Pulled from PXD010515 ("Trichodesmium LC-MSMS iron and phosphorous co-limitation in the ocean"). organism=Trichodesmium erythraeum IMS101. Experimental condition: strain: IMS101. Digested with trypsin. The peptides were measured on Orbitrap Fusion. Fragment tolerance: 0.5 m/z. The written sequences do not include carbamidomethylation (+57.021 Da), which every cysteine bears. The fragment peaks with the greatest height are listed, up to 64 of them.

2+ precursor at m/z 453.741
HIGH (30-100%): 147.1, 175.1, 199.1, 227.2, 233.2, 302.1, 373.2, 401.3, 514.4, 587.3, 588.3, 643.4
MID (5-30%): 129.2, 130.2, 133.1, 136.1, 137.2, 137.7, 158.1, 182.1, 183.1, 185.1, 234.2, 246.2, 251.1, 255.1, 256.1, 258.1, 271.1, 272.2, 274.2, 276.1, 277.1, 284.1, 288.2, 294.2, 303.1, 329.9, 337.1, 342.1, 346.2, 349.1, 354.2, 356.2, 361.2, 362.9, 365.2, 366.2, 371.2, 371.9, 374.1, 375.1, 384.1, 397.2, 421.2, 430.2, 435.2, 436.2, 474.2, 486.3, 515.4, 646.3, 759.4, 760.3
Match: FLCLPEK [99%]
Mods: only the fixed ones | Chemical formula: C42H67N9O11S | Bond coverage: 6 of 6 | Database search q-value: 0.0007 | From protein: Polyphosphate kinase (ppk, Q116U7) | Organism: Trichodesmium erythraeum | Measured neutral mass: 905.467 Da
Fragment assignments: 147.1 (y1+); 276.1 (y2+); 373.2 (y3+); 486.3 (y4+); 646.3 (y5+); 759.4 (y6+); 421.2 (b3+); 258.1 (y2-H2O+); 356.2 (y3-NH3+); 233.2 (a2+); 374.1 (y3+ isotope)